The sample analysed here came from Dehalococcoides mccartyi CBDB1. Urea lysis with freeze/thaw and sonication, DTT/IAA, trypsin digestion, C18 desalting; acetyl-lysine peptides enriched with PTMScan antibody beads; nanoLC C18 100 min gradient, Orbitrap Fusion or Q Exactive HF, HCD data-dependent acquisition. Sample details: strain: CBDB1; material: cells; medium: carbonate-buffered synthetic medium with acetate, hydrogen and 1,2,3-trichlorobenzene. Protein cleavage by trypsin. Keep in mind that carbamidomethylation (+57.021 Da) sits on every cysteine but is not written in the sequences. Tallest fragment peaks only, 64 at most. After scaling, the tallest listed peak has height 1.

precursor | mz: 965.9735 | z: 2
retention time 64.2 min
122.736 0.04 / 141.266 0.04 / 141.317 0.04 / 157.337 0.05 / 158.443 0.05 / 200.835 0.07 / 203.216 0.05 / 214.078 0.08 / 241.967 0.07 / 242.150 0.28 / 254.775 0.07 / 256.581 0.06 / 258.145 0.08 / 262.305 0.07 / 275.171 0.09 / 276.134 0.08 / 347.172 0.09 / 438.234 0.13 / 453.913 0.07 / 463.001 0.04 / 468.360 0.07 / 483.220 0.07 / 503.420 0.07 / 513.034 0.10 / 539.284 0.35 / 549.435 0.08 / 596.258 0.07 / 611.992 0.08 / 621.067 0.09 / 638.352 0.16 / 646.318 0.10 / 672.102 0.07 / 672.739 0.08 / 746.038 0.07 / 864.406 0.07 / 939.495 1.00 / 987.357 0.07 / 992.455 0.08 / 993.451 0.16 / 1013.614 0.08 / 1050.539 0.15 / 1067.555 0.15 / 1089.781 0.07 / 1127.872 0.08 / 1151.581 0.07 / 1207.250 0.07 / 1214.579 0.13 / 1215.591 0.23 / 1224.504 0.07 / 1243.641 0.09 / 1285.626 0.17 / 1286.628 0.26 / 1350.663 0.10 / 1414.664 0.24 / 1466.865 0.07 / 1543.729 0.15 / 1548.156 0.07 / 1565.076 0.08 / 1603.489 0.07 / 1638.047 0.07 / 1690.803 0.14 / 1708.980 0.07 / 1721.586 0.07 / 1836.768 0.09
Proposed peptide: AVAFQEAM[+15.9949]QPGFVTYQK
Chance of being right: 99%
Modified residues: oxidation on M8
Intensity explained: 51%
Cleavages seen: 10 of 16
Observed mass: 1929.932 Da
Ion assignments: y8 = 939.50 | y4 = 539.28 | b3 = 242.15 | y11 isotope = 1286.63 | y12 = 1414.66 | y11 = 1285.63 | y5 = 638.35 | y9 = 1067.56 | y9-NH3 = 1050.54 | y10 = 1214.58 | y3 = 438.23 | y12-CH4SO = 1350.66 | b6 = 646.32 | AFQ internal = 347.17 | y2 = 275.17 | b9 = 992.46 | FQ internal = 276.13 | y2-NH3 = 258.15 | b8 = 864.41